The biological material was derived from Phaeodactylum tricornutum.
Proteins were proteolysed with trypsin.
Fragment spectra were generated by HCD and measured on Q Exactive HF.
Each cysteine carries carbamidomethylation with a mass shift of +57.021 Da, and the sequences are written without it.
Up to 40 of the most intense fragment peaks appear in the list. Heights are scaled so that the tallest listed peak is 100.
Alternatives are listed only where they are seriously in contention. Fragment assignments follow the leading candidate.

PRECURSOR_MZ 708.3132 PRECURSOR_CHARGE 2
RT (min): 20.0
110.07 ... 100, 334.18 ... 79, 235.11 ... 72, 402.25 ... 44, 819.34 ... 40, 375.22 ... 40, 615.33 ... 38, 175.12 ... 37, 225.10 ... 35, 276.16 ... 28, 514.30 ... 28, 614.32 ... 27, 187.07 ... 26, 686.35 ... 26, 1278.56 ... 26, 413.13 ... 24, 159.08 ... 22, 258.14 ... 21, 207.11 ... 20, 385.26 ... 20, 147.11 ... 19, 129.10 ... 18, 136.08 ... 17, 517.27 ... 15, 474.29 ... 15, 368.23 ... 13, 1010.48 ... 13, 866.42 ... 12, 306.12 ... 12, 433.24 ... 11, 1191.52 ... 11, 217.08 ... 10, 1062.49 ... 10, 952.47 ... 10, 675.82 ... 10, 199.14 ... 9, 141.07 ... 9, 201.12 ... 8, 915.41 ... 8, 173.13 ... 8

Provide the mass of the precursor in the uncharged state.
The calculation (m/z − 1.00728) × 2 returns 1414.612 Da.

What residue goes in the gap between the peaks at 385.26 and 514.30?
Measured gap 129.04 versus residue mass 129.04: a match to glutamate (E).

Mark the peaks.
175.12 y1 +R
385.26 y3 +PL
514.30 y4 +E
686.35 y6 +GD
1062.49 y9 +FND
1191.52 y10 +E
1278.56 y11 +S
225.10 b2 +HS
368.23 y3-NH3
110.07 H immonium

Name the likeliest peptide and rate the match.
#1 HSEFNDGDEPLR [near certain]

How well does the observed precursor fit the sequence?
m/z calculated: 708.3129. Resulting error: +0.4 ppm.

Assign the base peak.
What appears at m/z 110.07 is H immonium, namely the immonium ion of histidine.

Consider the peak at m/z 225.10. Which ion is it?
You are looking at b2 at m/z 225.10, which corresponds to the first 2 residues (HS), charge 1+.

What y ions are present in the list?
y1, y3, y4, y6, y9, y10 and y11.